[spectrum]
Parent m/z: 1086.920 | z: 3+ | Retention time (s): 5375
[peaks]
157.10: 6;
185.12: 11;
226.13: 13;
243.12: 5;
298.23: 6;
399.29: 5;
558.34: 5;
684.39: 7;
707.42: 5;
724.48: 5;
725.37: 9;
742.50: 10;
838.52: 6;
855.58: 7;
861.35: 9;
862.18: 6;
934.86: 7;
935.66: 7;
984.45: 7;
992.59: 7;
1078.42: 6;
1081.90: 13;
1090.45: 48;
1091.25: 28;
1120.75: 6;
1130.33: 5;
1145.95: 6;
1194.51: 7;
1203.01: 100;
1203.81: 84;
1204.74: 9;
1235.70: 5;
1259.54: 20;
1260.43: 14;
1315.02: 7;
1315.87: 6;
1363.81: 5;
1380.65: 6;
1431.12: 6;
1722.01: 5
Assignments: 992.59 [y10]; 1120.75 [y11 +K]; 1235.70 [y12 +D]; 1363.81 [y13 +K]; 861.35 [y16(2+) +PLF]; 984.45 [y18(2+) +VF]; 1090.45 [y20(2+) +PD]; 1203.01 [y22(2+) +PQ]; 1259.54 [y23(2+) +L]; 1380.65 [y25(2+) +NQ]; 1431.12 [y26(2+) +T]; 185.12 [b2 +AL]; 298.23 [b3 +L]; 399.29 [b4 +T]; 742.50 [b7 +TNQ]; 855.58 [b8 +L]; 243.12 [y2-17]; 724.48 [b7-18]; 725.37 [b7-17]; 838.52 [b8-17]
Sequence: ALLTTNQLPQPDVFPLFKDKGGPEFSSALK, probability 99%
PTMs: none | Formula: C151H236N36O44 | Calculated mass: 3257.7336 Da | Measured neutral mass: 3257.738 Da | Residues the ladder does not order: A1-L2, N6-Q7, P9-Q10, P11-D12, V13-F14, P15-F17, G21-K30

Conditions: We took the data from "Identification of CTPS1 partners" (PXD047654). Taxonomy: Homo sapiens. The sample: strain: HEK293T; material: cells; extract: GFP-Trap immunoprecipitate, on-bead tryptic digest. Proteolytic enzyme: trypsin. Setup: Orbitrap Fusion, HCD. MS2 resolution: low (0.5 m/z tolerance).